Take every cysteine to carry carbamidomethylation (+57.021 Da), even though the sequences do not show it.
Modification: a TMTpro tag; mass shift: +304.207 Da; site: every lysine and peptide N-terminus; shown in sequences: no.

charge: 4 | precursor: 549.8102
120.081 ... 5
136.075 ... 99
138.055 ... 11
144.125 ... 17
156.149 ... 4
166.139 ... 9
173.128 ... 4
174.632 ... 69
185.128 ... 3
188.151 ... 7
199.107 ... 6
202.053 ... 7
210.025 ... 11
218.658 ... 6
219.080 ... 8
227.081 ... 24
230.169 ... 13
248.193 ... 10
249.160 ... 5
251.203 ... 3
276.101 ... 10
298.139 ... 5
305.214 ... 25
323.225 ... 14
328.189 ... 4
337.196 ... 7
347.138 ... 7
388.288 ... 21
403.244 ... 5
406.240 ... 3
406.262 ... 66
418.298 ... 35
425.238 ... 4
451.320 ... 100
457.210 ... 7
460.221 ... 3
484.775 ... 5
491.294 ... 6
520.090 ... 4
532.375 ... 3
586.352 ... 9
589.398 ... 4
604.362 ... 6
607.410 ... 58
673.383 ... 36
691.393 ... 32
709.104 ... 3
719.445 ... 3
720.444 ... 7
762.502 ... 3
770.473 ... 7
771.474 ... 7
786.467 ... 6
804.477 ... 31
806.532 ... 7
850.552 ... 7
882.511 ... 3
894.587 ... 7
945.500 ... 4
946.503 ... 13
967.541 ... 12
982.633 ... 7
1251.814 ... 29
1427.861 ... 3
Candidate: TPTSLYLAM(ox)QYGVK (0.99)
Mods: oxidation on M9; Precursor error: -1.8 ppm; Share of listed intensity explained: 55%; Cleavages seen: 8 of 13; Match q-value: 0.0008; Neutral mass: 2195.212 Da; Residues the ladder does not order: P2-T3, L7-Q10, G12-V13
Fragment ions:
451.32,y1
136.08,Y immonium
406.26,b1
607.41,y3
673.38,b4-H2O
691.39,b4
804.48,b5
305.21,tag ion
967.54,b6
276.10,internal M(ox)Q
586.35,b3-H2O
219.08,internal AM(ox)
347.14,internal AM(ox)Q
770.47,y4
199.11,internal PT
604.36,b3
786.47,b5-H2O
589.40,y3-H2O
532.38,y2-H2O
185.13,internal LA
460.22,internal LAM(ox)Q

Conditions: The proteins had been digested by trypsin. The peptides were measured on Orbitrap Exploris 480. Note that fragments of known charge are reported as if singly charged.